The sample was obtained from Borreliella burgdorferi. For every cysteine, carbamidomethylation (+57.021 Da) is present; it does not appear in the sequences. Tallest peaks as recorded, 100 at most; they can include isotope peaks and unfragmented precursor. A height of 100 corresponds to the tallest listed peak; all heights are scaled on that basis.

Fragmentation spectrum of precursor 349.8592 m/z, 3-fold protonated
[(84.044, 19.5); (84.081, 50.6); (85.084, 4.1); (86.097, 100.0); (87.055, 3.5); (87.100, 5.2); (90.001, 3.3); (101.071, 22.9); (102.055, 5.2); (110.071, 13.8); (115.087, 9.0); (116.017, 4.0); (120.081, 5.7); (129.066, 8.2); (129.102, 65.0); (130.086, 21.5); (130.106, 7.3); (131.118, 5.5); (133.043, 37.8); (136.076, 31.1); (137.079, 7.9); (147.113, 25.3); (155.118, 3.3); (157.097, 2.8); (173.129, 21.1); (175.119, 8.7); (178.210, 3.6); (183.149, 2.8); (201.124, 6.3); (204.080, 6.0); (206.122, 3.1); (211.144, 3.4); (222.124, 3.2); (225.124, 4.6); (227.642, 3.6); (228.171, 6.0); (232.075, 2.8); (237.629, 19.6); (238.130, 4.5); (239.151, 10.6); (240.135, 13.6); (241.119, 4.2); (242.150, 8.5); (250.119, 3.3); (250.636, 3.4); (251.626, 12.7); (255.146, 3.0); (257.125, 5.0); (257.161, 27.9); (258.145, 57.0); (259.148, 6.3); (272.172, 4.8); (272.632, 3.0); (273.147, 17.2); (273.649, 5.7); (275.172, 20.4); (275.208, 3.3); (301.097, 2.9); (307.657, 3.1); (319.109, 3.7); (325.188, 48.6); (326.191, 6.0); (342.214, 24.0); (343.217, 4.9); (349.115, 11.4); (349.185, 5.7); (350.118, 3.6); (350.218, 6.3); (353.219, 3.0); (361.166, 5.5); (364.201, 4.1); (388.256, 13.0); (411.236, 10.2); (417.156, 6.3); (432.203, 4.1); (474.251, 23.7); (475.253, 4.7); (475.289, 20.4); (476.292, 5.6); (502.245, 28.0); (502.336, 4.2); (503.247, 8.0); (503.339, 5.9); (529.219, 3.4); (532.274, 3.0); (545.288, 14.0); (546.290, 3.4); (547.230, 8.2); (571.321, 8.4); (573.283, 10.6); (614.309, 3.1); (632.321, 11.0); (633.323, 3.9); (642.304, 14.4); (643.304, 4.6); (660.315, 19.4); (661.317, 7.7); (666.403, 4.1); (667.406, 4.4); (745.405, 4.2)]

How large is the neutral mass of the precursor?
Neutral mass: 1046.556 Da; formula: (m/z − 1.00728) × 3.

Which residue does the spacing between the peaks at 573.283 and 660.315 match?
Measured gap 87.032 versus residue mass 87.032: a match to serine (S).

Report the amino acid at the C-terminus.
Lysine (K).

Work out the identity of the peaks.
- 147.11: y1
- 275.17: y2
- 388.26: y3
- 475.29: y4
- 201.12: b2
- 573.28: b5
- 660.32: b6
- 129.10: y1-18
- 130.09: y1-17
- 257.16: y2-18
- 258.15: y2-17
- 642.30: b6-18
- 173.13: a2
- 545.29: a5
- 632.32: a6
- 84.04: imm(E-18)
- 84.08: imm(K-17)
- 86.10: imm(L/I)
- 101.07: imm(Q)
- 102.06: imm(E)
- 85.08: imm(K-17)+i
- 87.10: imm(L/I)+i
- 130.11: y1-18+i
- 259.15: y2-17+i
- 476.29: y4+i
- 546.29: a5+i
- 633.32: a6+i
- 643.30: b6-18+i
- 661.32: b6+i

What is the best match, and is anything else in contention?
LSEN(+0.98)KSIQK
How sure: 98%

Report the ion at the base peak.
The signal at m/z 86.097 is annotated imm(L/I): the immonium ion of leucine or isoleucine.